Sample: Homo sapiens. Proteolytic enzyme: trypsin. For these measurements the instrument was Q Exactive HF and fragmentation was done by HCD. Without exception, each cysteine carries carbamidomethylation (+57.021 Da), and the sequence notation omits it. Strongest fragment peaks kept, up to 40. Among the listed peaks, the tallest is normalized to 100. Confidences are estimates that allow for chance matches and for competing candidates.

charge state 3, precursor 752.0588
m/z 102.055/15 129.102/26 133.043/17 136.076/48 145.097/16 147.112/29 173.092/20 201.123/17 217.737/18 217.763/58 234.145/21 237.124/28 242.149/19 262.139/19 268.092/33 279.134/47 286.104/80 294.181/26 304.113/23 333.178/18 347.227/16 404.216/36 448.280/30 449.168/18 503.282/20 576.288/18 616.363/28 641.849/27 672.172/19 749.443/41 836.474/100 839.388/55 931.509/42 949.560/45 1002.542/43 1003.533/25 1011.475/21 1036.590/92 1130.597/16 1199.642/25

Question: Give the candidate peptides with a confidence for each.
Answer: TAPPVTNNSEIQASEVLVAADK, 99%

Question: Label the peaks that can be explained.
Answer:
ion	m/z
Imm-E	102.055
y1-H2O	129.102
a2	145.097
y1	147.112
b2	173.092
a3	242.149
y2	262.139
int(PPV)	294.181
y3	333.178
y4	404.216
y5	503.282
y6	616.363
y9	931.509
y10	1002.542
b10	1011.475
y11	1130.597
Another precursor seems to contribute: DSTYSLSSTLTLSK (2+, m/z 751.88): y2 234.145, b3 304.113, y3 347.227, y7 749.443, y8 836.474, y9 949.560, y10 1036.590, y11 1199.642